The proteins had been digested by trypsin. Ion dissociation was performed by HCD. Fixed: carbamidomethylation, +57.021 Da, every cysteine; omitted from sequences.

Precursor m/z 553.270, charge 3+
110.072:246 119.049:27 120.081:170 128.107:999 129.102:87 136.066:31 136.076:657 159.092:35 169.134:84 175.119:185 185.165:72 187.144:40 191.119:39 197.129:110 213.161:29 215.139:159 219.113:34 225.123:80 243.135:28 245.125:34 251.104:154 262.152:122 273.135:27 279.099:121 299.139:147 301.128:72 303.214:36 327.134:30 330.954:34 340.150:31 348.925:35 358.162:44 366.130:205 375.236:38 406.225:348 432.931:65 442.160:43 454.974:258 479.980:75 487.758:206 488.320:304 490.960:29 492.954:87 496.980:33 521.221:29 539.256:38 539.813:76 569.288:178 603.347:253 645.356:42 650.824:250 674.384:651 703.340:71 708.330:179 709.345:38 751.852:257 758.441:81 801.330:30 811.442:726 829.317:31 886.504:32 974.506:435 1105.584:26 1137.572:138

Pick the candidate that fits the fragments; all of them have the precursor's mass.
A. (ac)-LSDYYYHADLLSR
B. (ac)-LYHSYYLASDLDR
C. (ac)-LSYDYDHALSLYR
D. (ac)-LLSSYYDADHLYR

Candidate A.

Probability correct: 0.99
Peaks accounted for:
128.107  a1
811.442  y7
136.076  imm. Y
674.384  y6
974.506  y8
406.225  y7++
488.320  y4
751.852  y12++
603.347  y5
650.824  y10++
110.072  imm. H
487.758  y8++
366.130  int SDY
175.119  y1
708.330  y11++
569.288  y9++
215.139  a2
251.104  int DY-CO
299.139  int YY-CO
1137.572  y9
262.152  y2
279.099  int DY
225.123  b2-H2O
301.128  int YH
358.162  b3
442.160  int DYY
375.236  y3
245.125  y2-NH3
340.150  b3-H2O
327.134  int YY
521.221  b4
243.135  b2
273.135  int YH-CO